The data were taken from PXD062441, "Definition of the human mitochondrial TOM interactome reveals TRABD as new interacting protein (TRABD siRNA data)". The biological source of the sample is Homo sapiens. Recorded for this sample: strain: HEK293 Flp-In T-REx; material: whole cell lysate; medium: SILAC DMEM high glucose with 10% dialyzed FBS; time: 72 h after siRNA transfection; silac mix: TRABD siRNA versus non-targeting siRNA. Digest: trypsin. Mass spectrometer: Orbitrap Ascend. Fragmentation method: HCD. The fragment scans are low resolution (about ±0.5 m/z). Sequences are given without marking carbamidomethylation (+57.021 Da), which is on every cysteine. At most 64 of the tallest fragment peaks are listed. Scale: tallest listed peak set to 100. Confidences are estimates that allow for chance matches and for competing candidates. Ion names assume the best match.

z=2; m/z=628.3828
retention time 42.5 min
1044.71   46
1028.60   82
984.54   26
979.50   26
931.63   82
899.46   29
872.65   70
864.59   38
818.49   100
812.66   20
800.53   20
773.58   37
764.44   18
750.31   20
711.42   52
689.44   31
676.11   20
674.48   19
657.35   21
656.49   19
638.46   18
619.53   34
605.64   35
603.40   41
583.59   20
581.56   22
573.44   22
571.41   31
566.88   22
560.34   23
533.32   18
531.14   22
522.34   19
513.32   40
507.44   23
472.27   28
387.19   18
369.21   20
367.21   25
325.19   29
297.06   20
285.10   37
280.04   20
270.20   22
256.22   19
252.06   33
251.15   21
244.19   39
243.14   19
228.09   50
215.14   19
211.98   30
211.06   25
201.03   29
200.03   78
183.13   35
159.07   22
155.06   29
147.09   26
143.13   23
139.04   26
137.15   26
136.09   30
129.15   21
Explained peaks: y1 +K(+8.01) 155.06 | y3 +TL 369.21 | y5 +PH 603.40 | y6 +A 674.48 | y7 +V 773.58 | y7(2+) 387.19 | y8 +V 872.65 | y10 +GV 1028.60 | y11(2+) +L 571.41 | b2 +NL 228.09 | b3 +G 285.10 | b8 750.31 | y2-17 251.15 | y6-17 657.35 | b2-17 211.06 | b4-17 367.21 | a2 200.03 | precursor-18(2+) 619.53
Plausible peptides:
- NLGVVVAPHTLK(+8.01)	99%
Molecular formula: C51[13C]6H98N14[15N]2O15
Calculated monoisotopic mass: 1254.7540 Da
Share of listed intensity explained: 33%
Organism: Homo sapiens
Precursor neutral mass: 1254.751 Da
Stretches of unproven order: T10-L11